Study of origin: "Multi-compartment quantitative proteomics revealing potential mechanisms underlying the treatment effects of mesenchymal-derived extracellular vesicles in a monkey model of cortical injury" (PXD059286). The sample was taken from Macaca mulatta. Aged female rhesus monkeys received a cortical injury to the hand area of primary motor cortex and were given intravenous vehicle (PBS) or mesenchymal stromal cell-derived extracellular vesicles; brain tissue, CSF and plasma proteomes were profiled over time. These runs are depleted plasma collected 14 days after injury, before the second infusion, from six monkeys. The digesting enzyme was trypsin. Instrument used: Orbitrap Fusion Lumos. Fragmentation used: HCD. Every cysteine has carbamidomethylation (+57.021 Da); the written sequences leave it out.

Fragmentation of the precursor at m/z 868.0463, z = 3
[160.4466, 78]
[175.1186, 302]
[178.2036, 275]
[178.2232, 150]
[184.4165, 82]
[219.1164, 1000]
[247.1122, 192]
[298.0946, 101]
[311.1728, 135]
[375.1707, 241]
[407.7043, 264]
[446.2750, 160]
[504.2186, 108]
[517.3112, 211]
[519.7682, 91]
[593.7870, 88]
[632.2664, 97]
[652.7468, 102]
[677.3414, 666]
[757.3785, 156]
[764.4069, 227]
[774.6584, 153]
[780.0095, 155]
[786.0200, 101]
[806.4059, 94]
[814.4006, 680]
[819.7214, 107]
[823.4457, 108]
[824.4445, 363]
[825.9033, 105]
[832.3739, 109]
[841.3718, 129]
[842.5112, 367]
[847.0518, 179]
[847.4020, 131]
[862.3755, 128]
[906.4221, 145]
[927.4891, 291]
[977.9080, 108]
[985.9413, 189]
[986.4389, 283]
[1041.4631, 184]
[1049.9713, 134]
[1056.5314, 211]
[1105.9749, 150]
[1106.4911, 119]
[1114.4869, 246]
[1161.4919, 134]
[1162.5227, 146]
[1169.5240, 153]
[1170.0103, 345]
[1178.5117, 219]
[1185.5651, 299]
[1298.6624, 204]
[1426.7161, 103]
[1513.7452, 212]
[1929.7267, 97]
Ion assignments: y_1 +R at 175.1186; y_4 +TGI at 446.2750; y_5 +A at 517.3112; y_6 +C at 677.3414; y_7 +H at 814.4006; y_7^2+ at 407.7043; y_8 +L at 927.4891; y_9 +E at 1056.5314; y_10 +E at 1185.5651; y_11 +L at 1298.6624; y_12 +Q at 1426.7161; y_13 +S at 1513.7452; y_13^2+ at 757.3785; y_14^2+ +H at 825.9033; y_16^2+ +CC at 985.9413; y_17^2+ +Q at 1049.9713; y_18^2+ +E at 1114.4869; y_19^2+ +Q at 1178.5117; y_19^3+ at 786.0200; b_2 +M(ox)V at 247.1122; b_3 +Q at 375.1707; b_4 +E at 504.2186; b_5 +Q at 632.2664; b_10^2+ at 652.7468; y_9-H2O^2+ at 519.7682; y_17-NH3^2+ at 1041.4631; y_18-NH3^2+ at 1105.9749; y_19-H2O^2+ at 1169.5240; y_19-NH3^2+ at 1170.0103; b_3-CH4SO at 311.1728; a_2 at 219.1164; parent-NH3^3+ at 862.3755; y_16^2+ 13C at 986.4389
Peptide call: M(ox)VQEQCCHSQLEELHCATGIR
Estimated confidence: 0.99
Mods: oxidation on M1
Chemical formula: C103H168N34O37S4
Theoretical neutral mass: 2601.1192 Da
Precursor mass error: -0.8 ppm
Share of listed intensity explained: 69%
Cleavages seen: 16 of 20
Species: Macaca mulatta
Observed mass: 2601.117 Da
Order taken from the database: M1-V2, T18-I20